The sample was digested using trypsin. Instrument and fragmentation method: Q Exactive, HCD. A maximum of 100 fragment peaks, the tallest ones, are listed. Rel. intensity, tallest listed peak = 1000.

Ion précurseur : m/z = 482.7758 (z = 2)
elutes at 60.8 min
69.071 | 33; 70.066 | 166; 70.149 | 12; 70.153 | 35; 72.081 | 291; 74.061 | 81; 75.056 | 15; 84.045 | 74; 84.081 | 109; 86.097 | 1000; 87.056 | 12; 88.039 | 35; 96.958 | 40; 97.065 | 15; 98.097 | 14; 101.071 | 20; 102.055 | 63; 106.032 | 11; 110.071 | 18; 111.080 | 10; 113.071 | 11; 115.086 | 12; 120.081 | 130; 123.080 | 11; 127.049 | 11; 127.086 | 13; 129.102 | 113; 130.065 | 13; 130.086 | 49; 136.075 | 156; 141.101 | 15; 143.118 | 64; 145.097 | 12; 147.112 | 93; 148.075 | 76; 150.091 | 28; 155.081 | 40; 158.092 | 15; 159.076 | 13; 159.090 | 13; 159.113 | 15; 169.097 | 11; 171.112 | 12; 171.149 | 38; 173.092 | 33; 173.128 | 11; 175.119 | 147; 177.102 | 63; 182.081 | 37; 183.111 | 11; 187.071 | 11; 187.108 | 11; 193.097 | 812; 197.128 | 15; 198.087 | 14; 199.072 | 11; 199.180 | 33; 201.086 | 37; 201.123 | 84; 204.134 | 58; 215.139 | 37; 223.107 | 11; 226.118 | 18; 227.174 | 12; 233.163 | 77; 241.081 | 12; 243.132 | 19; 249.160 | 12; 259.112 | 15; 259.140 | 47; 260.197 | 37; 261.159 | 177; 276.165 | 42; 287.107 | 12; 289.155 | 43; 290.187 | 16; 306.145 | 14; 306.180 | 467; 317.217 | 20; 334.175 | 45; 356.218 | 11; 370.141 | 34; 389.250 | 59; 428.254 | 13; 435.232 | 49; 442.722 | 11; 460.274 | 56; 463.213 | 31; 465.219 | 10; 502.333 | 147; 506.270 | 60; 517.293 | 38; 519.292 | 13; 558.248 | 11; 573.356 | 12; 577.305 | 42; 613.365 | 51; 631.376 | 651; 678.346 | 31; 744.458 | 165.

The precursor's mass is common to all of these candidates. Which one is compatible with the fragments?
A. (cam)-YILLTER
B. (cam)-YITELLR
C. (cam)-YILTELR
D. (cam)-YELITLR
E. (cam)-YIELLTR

Option E. Matching the b and y ions to the spectrum gives 4 for A, 5 for B, 4 for C, 5 for D and 8 for E.

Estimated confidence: 0.85
Fragment assignments: Imm-T (74.061) | Imm-E-18 (84.045) | Imm-L/I (86.097) | Imm-E (102.055) | Imm-Y (136.075) | y1-17 (158.092) | y1 (175.119) | a1 (193.097) | internal LT-18 (197.128) | internal LL-28 (199.180) | internal LT (215.139) | internal LL (227.174) | internal IE (243.132) | y2-17 (259.140) | y2 (276.165) | a2 (306.180) | b2 (334.175) | internal IEL (356.218) | y3 (389.250) | b3 (463.213) | y4 (502.333) | y5-18 (613.365) | y5 (631.376) | y6 (744.458)